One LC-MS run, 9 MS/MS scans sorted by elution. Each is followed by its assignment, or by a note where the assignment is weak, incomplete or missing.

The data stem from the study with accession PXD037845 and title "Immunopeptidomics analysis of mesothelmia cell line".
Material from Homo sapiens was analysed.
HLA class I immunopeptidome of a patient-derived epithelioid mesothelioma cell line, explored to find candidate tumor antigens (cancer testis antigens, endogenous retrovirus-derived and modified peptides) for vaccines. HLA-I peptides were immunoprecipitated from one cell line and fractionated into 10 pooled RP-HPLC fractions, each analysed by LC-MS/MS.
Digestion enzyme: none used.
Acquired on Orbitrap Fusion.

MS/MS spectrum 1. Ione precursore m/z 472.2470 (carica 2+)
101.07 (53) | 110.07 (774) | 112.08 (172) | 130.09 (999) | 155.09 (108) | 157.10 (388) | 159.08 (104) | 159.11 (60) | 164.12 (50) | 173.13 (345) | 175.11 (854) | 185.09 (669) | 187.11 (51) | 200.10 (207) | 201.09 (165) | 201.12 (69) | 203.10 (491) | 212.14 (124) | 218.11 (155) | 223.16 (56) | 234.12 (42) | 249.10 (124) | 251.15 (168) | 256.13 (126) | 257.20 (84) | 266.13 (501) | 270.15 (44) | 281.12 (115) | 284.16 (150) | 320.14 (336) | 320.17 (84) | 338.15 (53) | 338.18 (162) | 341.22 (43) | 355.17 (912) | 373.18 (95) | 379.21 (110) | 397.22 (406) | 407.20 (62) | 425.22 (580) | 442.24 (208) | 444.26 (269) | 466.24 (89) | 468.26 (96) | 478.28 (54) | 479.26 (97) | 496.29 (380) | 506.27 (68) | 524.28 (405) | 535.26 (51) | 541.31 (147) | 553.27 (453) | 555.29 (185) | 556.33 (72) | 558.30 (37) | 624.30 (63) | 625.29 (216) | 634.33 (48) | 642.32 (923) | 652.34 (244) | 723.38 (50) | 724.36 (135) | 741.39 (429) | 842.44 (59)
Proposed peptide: TTVSSLHQA
Probability: 99%
Taxon: Homo sapiens
Peak labels:
101.07,immonium Q
110.07,immonium H
159.11,internal VS-CO
173.13,internal TV-CO
175.11,a2
185.09,b2-H2O
187.11,internal VS
200.10,y2-H2O
201.09,y2-NH3
201.12,internal TV
203.10,b2
218.11,y2
223.16,internal LH-CO
251.15,internal LH
266.13,internal HQ
284.16,b3-H2O
320.17,internal SLH-H2O
338.15,y3-NH3
338.18,internal SLH
355.17,y3
379.21,internal LHQ
425.22,internal SSLH
466.24,internal SLHQ
468.26,y4
555.29,y5
625.29,y6-NH3
642.32,y6
723.38,y7-H2O
724.36,y7-NH3
741.39,y7
842.44,y8

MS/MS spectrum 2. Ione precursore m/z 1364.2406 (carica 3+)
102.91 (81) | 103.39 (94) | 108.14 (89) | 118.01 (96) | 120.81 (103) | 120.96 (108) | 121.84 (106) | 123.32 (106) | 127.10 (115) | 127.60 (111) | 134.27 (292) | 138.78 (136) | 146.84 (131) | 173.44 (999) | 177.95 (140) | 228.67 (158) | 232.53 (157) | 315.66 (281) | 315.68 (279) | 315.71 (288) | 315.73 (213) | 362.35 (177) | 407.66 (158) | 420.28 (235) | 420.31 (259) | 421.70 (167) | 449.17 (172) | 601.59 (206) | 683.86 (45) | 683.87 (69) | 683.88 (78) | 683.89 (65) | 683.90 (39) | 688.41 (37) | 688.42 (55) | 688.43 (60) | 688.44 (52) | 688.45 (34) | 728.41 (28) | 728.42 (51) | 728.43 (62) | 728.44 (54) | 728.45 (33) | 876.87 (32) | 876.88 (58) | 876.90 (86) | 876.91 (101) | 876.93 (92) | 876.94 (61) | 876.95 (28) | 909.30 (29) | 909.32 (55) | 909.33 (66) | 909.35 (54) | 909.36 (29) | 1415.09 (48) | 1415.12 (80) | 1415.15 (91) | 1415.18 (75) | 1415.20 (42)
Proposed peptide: unidentified

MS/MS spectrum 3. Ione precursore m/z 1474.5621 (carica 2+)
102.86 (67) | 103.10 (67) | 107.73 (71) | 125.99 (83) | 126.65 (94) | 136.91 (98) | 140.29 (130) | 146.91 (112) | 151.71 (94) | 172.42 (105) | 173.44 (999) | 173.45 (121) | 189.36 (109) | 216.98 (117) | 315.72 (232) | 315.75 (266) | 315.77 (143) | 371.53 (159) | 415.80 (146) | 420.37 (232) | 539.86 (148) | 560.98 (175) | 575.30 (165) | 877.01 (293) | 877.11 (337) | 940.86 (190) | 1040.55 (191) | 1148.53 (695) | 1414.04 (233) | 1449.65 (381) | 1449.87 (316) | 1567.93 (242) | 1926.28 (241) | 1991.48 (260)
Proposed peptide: no peptide assigned

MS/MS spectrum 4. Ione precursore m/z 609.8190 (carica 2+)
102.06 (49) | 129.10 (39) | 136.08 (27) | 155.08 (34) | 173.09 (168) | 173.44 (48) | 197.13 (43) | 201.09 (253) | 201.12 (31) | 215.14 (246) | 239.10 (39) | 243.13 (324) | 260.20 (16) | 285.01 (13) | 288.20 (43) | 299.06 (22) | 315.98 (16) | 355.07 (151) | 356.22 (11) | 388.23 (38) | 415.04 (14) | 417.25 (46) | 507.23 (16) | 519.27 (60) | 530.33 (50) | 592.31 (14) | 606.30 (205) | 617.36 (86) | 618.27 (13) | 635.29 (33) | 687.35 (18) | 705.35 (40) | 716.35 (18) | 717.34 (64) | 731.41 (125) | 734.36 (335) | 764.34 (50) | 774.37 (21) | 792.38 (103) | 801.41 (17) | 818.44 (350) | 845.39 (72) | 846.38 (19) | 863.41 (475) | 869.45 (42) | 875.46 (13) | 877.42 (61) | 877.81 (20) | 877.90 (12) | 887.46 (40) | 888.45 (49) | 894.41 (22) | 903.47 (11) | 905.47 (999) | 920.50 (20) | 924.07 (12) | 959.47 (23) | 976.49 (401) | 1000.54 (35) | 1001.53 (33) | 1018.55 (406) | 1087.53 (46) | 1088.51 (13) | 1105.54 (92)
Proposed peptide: AEISSNSLERI
Probability: 99%
Taxon: Homo sapiens
Peak labels:
102.06,immonium E
173.09,a2
201.09,b2
201.12,internal IS
215.14,internal EI-CO
243.13,internal EI
288.20,y2
417.25,y3
530.33,y4
617.36,y5
731.41,y6
801.41,y7-NH3
818.44,y7
887.46,y8-H2O
888.45,y8-NH3
905.47,y8
1000.54,y9-H2O
1001.53,y9-NH3
1018.55,y9

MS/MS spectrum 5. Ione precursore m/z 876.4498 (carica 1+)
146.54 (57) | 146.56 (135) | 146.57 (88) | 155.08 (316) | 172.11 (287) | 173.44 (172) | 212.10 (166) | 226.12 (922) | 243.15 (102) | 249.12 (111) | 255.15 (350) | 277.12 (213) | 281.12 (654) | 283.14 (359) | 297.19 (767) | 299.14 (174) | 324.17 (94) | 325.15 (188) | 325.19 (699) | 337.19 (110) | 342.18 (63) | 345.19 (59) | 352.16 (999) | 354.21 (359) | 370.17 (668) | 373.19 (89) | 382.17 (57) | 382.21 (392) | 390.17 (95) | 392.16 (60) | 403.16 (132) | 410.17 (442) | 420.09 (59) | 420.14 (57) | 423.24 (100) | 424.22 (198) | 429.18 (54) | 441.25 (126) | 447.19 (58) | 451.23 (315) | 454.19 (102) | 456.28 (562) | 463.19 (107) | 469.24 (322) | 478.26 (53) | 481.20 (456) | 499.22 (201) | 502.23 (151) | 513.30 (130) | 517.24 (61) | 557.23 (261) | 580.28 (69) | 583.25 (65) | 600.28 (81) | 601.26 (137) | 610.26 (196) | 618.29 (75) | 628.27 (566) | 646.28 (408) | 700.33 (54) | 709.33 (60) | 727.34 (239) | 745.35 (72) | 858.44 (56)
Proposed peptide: FESGPGAVI
Probability: 95%
Taxon: Homo sapiens
Peak labels:
249.12,a2
277.12,b2
403.16,b4-H2O
456.28,y5
513.30,y6
557.23,b6-H2O
618.29,a7
628.27,b7-H2O
646.28,b7
727.34,b8-H2O
745.35,b8
858.44,precursor-H2O

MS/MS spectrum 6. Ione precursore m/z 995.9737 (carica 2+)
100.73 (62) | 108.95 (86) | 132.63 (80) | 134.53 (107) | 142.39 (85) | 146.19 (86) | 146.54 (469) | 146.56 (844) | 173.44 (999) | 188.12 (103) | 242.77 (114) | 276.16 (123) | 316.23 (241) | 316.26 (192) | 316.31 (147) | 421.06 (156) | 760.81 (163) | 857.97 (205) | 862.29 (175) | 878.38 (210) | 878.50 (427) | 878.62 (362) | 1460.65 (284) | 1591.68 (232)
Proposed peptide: unidentified

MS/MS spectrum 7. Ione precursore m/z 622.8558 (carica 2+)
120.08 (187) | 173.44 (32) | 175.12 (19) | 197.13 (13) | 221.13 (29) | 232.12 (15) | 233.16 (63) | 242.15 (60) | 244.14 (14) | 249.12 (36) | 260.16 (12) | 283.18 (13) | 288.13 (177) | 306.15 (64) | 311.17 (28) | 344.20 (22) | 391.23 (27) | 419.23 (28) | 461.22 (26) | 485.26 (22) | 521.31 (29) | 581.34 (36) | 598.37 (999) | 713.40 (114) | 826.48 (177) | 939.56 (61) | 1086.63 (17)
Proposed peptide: GTVEVRALLTW
Probability: 90%
Taxon: Homo sapiens
Peak labels:
288.13,y2-H2O
306.15,y2
419.23,y3
713.40,b7
826.48,b8
939.56,b9
1086.63,y9

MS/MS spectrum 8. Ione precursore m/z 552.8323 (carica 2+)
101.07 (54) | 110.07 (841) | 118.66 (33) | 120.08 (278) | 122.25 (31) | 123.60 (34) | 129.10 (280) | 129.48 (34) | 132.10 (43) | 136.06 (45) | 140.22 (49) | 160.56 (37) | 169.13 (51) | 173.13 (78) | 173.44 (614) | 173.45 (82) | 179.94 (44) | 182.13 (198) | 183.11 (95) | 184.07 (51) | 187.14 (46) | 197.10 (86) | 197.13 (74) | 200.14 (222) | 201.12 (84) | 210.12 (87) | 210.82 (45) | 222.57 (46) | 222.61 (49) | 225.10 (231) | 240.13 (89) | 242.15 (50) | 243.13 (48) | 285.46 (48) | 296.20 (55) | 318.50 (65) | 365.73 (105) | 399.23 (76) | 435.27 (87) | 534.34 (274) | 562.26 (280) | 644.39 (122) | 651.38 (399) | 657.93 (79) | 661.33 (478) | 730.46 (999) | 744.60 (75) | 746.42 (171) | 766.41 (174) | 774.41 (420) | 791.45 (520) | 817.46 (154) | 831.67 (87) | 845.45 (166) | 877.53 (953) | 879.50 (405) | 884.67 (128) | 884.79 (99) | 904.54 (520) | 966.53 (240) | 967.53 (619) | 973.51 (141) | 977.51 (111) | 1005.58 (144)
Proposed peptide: VTIFIRGGNK
Probability: 85%
Taxon: Homo sapiens
Peak labels:
120.08,immonium F
129.10,y1-H2O
173.13,a2
183.11,b2-H2O
201.12,b2
296.20,b3-H2O
365.73,b6(2+)
644.39,y6
730.46,b6
791.45,y7
904.54,y8
1005.58,y9

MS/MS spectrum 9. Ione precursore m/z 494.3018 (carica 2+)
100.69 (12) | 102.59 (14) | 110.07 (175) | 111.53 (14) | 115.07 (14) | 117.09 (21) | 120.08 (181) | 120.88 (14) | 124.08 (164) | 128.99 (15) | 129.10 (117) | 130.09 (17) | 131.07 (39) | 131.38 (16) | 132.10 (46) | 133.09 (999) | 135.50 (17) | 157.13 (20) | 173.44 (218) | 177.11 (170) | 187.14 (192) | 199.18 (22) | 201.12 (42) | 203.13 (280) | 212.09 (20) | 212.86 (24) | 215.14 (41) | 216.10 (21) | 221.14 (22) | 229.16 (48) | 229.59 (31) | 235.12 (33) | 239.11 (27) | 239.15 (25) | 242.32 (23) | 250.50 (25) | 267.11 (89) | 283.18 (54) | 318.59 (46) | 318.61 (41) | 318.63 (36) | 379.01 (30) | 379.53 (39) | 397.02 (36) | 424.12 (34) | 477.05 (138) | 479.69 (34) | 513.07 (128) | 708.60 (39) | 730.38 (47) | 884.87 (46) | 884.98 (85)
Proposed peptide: no peptide assigned